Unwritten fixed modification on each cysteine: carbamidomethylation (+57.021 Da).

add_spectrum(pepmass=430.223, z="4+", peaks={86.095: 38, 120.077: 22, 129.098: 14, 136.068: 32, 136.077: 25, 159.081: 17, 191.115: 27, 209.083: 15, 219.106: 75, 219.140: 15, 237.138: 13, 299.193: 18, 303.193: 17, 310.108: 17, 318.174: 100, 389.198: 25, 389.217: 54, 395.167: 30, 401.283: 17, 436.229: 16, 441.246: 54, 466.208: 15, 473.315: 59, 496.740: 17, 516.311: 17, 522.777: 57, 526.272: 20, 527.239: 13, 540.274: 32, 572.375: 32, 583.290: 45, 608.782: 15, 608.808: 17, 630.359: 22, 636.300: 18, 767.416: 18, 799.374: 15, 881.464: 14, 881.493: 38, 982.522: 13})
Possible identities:
  EPWLLPSQHNDIIR, probability 99%
PTMs: none
Molecular formula: C78H120N22O22
Calculated mass: 1716.8948 Da
Intensity explained: 18%
Bond coverage: 7 of 13
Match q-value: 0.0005
From protein: Neutral alpha-glucosidase AB (GANAB, Q14697)
Location: 685-698
Precursor neutral mass: 1716.863 Da
Assignments: 401.283 -> y3, 516.311 -> y4, 630.359 -> y5, 767.416 -> y6, 982.522 -> y8, 540.274 -> y9++, 526.272 -> b4, 395.167 -> b3-H2O, 86.095 -> imm(L/I)

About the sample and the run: Organism: Homo sapiens. Recorded for this sample: strain: induced pluripotent stem cell line 606A1, passage 46; material: cell lysate. Enzymatic digestion was performed using trypsin. The data come from TripleTOF 5600.